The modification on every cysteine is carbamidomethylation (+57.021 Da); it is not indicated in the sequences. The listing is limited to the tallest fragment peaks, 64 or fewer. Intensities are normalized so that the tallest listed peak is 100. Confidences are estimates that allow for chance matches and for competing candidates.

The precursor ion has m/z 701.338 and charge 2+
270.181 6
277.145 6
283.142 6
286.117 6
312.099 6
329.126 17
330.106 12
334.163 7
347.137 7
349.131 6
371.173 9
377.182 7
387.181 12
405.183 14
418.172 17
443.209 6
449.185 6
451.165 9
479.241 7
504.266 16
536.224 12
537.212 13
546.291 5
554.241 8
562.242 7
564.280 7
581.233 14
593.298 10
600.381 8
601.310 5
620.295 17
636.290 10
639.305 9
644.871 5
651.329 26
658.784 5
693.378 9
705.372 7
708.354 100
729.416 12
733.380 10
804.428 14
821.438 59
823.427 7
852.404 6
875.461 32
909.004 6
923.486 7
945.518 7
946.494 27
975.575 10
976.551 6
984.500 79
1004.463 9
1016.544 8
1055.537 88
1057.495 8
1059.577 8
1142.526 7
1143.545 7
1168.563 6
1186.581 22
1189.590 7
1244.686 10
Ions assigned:
504.27  y4
651.33  y5 +F
708.35  y6 +G
821.44  y7 +I
984.50  y8 +Y
1055.54  y9 +A
1186.58  y10 +M
347.14  b3 +NTM
418.17  b4 +A
581.23  b5 +Y
387.18  y3-H2O
1168.56  y10-H2O
329.13  b3-H2O
330.11  b3-NH3
Proposed peptide: NTMAYIGFVEEK [0.99]
Mods: none | Molecular formula: C63H96N14O20S | Monoisotopic mass: 1400.6646 Da | From protein: PDZ and LIM domain protein 5 (Pdlim5, Q8CI51) | Position in protein: 446-457 | Protein's organism: Mus musculus | Stretches of unproven order: N1-T2, V9-K12

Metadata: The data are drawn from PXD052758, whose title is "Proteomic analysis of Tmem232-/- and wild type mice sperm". Taxonomy: Mus musculus. Conditions of this sample: material: sperm from caudal epididymis; time: 8 weeks old; multiplexed genotypes: Tmem232 knockout and wild type. Enzyme used for proteolysis: trypsin. Analysis was carried out on timsTOF Pro. Multiply charged fragments may be listed at their singly charged m/z, since the data were charge-deconvoluted.